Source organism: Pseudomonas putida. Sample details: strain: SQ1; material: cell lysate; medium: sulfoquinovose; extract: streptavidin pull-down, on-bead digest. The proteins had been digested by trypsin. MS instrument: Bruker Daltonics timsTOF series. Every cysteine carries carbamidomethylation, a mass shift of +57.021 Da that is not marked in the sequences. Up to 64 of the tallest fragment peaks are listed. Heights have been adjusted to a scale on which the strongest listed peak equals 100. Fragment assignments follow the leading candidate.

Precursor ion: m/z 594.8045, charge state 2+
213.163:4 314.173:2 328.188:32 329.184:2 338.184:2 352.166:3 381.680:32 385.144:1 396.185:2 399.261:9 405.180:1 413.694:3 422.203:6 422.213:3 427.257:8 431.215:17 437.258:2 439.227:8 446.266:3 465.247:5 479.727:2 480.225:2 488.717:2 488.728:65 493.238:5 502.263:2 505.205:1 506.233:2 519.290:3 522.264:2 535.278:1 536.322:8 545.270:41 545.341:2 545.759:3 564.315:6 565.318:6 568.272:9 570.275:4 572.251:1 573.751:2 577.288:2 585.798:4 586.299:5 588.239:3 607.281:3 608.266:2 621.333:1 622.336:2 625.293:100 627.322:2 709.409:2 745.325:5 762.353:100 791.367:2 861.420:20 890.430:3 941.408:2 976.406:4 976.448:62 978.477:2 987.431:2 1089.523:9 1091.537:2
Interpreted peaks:
m/z 338.184: y2 +YR
m/z 439.227: y3 +T
m/z 568.272: y4 +E
m/z 625.293: y5 +G
m/z 762.353: y6 +H
m/z 381.680: y6^2
m/z 861.420: y7 +V
m/z 431.215: y7^2
m/z 976.448: y8 +D
m/z 488.728: y8^2
m/z 1089.523: y9 +I
m/z 545.270: y9^2
m/z 213.163: b2 +VI
m/z 328.188: b3 +D
m/z 427.257: b4 +V
m/z 564.315: b5 +H
m/z 621.333: b6 +G
m/z 422.203: y3-17
m/z 607.281: y5-18
m/z 608.266: y5-17
m/z 745.325: y6-17
m/z 422.213: y7-18^2
m/z 479.727: y8-18^2
m/z 399.261: a4
m/z 536.322: a5
m/z 585.798: precursor-18^2
m/z 586.299: precursor-17^2
m/z 465.247: IDVH internal
Putative IDs:
  VIDVHGETYR, 99%
Modified residues: none
Elemental formula: C52H81N15O17
Monoisotopic mass: 1187.5935 Da
Bonds covered: 8 of 9
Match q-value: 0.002
Termini: one end was not made by the enzyme